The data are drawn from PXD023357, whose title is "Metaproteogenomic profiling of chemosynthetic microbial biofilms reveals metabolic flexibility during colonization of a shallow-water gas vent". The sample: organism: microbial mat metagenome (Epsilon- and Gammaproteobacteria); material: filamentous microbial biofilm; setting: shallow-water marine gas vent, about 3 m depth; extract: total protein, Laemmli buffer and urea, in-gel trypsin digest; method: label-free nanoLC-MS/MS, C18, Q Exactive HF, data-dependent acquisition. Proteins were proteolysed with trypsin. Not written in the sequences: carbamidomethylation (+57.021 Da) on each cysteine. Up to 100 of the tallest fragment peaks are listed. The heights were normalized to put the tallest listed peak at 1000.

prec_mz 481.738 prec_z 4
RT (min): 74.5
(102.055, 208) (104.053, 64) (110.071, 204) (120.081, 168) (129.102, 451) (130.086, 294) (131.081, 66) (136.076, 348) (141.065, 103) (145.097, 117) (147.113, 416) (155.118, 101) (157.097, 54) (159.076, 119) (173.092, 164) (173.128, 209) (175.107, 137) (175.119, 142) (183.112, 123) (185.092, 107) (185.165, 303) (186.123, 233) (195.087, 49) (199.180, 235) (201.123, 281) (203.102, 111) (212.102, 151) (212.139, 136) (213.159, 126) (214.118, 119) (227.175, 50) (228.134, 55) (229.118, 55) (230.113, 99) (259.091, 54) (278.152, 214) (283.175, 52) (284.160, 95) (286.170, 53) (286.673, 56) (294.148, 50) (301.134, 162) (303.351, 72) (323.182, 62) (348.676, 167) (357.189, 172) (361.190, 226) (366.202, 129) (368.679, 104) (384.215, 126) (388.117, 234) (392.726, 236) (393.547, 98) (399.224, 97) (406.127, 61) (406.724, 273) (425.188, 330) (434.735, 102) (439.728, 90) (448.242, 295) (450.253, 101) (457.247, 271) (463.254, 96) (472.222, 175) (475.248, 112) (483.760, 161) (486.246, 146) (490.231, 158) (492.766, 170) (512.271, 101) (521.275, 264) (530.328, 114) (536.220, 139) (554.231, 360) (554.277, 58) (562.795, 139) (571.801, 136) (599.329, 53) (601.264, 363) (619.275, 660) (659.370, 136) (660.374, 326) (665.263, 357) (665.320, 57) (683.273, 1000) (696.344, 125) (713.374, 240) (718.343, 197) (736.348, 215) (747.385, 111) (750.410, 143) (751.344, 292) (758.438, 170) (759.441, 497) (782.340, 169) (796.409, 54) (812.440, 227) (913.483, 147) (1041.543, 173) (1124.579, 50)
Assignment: KGHYLNVTAGTVEEMM(ox)K
Certainty: 0.55
Runners-up: KGHYLNVTAGTVEEM(ox)MK, probability 0.40
Same sequence; the site is what is uncertain.
Measured neutral mass: 1922.923 Da
Peak labels, taking the likeliest candidate: 147.113 -> y1, 294.148 -> y2, 425.188 -> y3, 554.231 -> y4, 683.273 -> y5, 782.340 -> y6, 186.123 -> b2, 323.182 -> b3, 486.246 -> b4, 599.329 -> b5, 713.374 -> b6, 357.189 -> b6^2, 812.440 -> b7, 406.724 -> b7^2, 913.483 -> b8, 457.247 -> b8^2, 492.766 -> b9^2, 1041.543 -> b10, 521.275 -> b10^2, 571.801 -> b11^2, 129.102 -> y1-18, 130.086 -> y1-17, 361.190 -> y3-64, 490.231 -> y4-64, 536.220 -> y4-18, 619.275 -> y5-64, 665.263 -> y5-18, 718.343 -> y6-64, 696.344 -> b6-17, 348.676 -> b6-17^2, 448.242 -> b8-18^2, 483.760 -> b9-18^2, 512.271 -> b10-18^2, 1124.579 -> b11-18, 562.795 -> b11-18^2, 131.081 -> GT-28 internal, 141.065 -> GT-18 internal, 145.097 -> TA-28 internal, 159.076 -> GT internal, 173.092 -> TA internal, 173.128 -> VT-28 internal, 183.112 -> VT-18 internal, 195.087 -> GH internal, 201.123 -> VT internal, 212.102 -> TAG-18 internal, 214.118 -> NV internal, 228.134 -> LN internal, 229.118 -> VE internal, 230.113 -> TAG internal, 259.091 -> EE internal, 102.055 -> imm. E, 104.053 -> imm. M, 110.071 -> imm. H, 136.076 -> imm. Y